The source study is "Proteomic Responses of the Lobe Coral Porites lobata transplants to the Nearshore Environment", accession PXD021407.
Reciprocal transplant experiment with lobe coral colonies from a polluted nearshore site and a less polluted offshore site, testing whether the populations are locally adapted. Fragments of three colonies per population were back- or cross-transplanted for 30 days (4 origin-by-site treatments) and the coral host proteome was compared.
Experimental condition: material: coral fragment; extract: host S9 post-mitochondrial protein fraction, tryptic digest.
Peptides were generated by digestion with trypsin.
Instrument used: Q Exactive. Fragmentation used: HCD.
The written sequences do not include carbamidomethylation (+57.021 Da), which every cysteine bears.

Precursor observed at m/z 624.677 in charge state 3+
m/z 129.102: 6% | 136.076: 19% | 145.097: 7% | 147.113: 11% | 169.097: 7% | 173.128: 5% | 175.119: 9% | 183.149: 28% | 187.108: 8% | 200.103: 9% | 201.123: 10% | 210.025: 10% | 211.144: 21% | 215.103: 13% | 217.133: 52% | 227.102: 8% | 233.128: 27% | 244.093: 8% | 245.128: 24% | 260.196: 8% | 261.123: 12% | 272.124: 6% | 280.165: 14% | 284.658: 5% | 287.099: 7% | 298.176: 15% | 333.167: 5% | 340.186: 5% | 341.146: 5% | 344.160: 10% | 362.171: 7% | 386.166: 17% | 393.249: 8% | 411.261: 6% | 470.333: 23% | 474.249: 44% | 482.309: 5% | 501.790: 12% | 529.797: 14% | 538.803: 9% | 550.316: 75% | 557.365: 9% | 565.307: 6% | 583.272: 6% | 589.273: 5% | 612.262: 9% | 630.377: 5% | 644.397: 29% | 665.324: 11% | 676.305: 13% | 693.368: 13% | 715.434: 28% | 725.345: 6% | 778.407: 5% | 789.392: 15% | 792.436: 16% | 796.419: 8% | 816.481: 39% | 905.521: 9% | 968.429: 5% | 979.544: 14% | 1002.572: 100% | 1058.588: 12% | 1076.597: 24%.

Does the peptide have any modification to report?
The answer is no.

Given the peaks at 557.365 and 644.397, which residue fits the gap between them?
They sit 87.032 apart, and that matches serine (S) (residue mass 87.032).

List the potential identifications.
{"VDGNPISLPYTASSPLIK": 0.99}

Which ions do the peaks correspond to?
y1-18 at 129.10; Imm-Y at 136.08; y1 at 147.11; a2 at 187.11; b2 at 215.10; y2 at 260.20; b3 at 272.12; PIS-18 internal at 280.17; DGN internal at 287.10; PIS internal at 298.18; PYT-18 internal at 344.16; PYT internal at 362.17; b4 at 386.17; PISL internal at 411.26; y4 at 470.33; y10-18^2 at 529.80; y10^2 at 538.80; y5 at 557.37; y6 at 644.40; b7-18 at 665.32; y7 at 715.43; b8-18 at 778.41; y15-17^2 at 792.44; b8 at 796.42; y8 at 816.48; y9 at 979.54; y10-18 at 1058.59; y10 at 1076.60
Apparently also in the isolation window: FPPLVQLYNR (2+), giving y1 at 175.12; b2 at 245.13; y4 at 565.31; y5 at 693.37; y7 at 905.52; y8 at 1002.57